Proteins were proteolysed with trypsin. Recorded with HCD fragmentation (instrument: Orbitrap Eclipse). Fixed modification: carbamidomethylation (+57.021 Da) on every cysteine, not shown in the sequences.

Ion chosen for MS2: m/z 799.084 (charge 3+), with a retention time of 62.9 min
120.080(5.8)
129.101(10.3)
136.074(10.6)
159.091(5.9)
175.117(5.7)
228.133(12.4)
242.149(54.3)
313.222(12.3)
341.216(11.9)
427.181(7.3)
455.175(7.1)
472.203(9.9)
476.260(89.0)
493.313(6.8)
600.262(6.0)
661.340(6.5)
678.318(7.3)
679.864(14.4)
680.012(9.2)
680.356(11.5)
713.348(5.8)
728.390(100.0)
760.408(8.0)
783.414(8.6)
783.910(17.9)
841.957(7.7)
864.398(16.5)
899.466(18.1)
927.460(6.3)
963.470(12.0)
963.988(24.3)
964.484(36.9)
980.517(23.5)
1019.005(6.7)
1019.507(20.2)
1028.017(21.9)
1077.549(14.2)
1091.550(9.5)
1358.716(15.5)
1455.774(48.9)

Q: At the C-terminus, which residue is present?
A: Arginine, R.

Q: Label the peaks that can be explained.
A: 120.080 = Imm-F | 159.091 = Imm-W | 175.117 = y1+ | 228.133 = int. VQ | 242.149 = b3+ | 313.222 = a4+ | 341.216 = b4+ | 472.203 = int. VQED | 476.260 = y4+ | 493.313 = int. PPGLK | 678.318 = y6+ | 679.864 = y12++ | 713.348 = b7+ | 728.390 = y13++ | 783.414 = y14-H2O++ | 783.910 = y14-NH3++ | 841.957 = y15++ | 864.398 = y7+ | 899.466 = y16++ | 963.470 = y8+ | 963.988 = y17++ | 964.484 = y17++ isotope | 1019.005 = y18-H2O++ | 1019.507 = b10-H2O+ | 1028.017 = y18++ | 1077.549 = y19++ | 1091.550 = y9+ | 1358.716 = y12+ | 1455.774 = y13+

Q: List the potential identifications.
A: AGIVQEDVQPPGLKVWSDPFGR, probability 0.99

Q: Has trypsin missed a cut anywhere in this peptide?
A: Number missed: 1, directly after K14.

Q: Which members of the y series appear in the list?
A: y1, y4, y6, y7, y8, y9, y12, y13, y15, y16, y17, y18 and y19.

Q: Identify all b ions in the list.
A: b3, b4 and b7.